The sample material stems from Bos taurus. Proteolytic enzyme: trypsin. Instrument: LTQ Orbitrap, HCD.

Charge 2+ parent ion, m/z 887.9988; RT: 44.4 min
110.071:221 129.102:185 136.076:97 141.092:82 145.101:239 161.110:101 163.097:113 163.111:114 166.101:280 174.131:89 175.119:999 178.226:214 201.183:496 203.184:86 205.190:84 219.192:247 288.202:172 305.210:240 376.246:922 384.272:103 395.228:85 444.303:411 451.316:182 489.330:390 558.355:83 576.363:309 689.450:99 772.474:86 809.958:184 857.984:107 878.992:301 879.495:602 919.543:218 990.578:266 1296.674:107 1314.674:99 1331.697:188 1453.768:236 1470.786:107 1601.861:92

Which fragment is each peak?
175.12 [y1]; 444.30 [y3]; 376.25 [b1]; 489.33 [b2]; 576.36 [b3]; 689.45 [b4]; 919.54 [b6]; 990.58 [b7]; 1331.70 [b10]; 558.36 [b3-H2O]; 772.47 [b5-H2O]; 878.99 [precursor-H2O++]; 879.50 [precursor-NH3++]; 305.21 [tag ion]

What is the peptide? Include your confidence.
{"(+304.21)-ALSLTEAPEDLRR": "99%"}

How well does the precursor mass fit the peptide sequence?
Calc. m/z 888.0019, error -3.4 ppm.

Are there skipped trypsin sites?
1 skipped, after R12.

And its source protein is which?
Complement C4 (C4, P01030), residues 1196 to 1208; the same sequence is also encoded elsewhere (other genes: 1).